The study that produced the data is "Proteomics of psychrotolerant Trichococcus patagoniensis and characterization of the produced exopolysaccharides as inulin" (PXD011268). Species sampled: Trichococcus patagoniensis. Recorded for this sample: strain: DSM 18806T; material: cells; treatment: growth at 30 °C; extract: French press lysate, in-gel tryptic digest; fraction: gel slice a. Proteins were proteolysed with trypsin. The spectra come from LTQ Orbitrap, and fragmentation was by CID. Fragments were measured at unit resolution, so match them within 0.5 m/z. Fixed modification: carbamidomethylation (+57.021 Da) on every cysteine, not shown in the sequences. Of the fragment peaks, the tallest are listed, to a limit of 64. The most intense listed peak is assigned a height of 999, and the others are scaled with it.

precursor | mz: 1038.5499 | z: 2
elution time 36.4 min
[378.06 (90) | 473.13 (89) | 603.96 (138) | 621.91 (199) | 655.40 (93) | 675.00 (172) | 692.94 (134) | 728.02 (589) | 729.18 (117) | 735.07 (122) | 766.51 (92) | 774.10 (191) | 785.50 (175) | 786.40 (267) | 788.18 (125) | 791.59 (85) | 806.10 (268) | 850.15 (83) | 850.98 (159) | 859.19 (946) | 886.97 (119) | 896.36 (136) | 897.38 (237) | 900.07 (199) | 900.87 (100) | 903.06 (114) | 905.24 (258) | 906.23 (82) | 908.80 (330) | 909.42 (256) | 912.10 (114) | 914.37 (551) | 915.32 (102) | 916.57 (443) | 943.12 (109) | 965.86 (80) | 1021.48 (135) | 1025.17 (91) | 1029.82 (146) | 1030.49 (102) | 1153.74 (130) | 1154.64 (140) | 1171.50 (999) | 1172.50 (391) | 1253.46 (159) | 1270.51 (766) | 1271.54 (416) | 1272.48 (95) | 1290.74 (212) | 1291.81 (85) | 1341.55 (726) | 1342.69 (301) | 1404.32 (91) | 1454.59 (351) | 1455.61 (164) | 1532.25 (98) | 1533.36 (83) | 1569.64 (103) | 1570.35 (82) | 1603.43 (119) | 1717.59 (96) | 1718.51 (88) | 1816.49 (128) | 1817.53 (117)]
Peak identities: y4+ 473.13; y7+ +NQA 786.40; y8+ +Q 914.37; y10+ +EK 1171.50; y11+ +V 1270.51; y12+ +A 1341.55; y13+ +L 1454.59; y13++ 728.02; y14+ +D 1569.64; y14++ 785.50; y16++ +DF 916.57; b5+ 621.91; b6+ +L 735.07; b7+ +A 806.10; b8+ +V 905.24; b12+ 1404.32; b14+ +QA 1603.43; b15+ +N 1717.59; b16++ +V 908.80; y8-H2O+ 896.36; y8-NH3+ 897.38; y11-NH3+ 1253.46; b5-H2O+ 603.96; b7-H2O+ 788.18; y15++ or b15++ 859.19; b8+ isotope 906.23; y8+ isotope 915.32; y10+ isotope 1172.50; y11+ isotope 1271.54; y12+ isotope 1342.69; y13+ isotope 1455.61; b15+ isotope 1718.51
Ranking:
1. LMDFDLAVEKQNQANVLK | firm, 99%
Molecular formula: C91H150N24O29S | Calculated monoisotopic mass: 2075.0721 Da | Mass error: +6.3 ppm | Backbone bonds with an ion: 12 of 17 | From protein: Phosphoribosylformylglycinamidine synthase subunit PurL (purL, A0A2T5IIH5) | Location: 609-626 | Species: Trichococcus patagoniensis | Residues whose order the peaks leave open: L1-M2, D3-F4, E9-K10, Q13-A14, L17-K18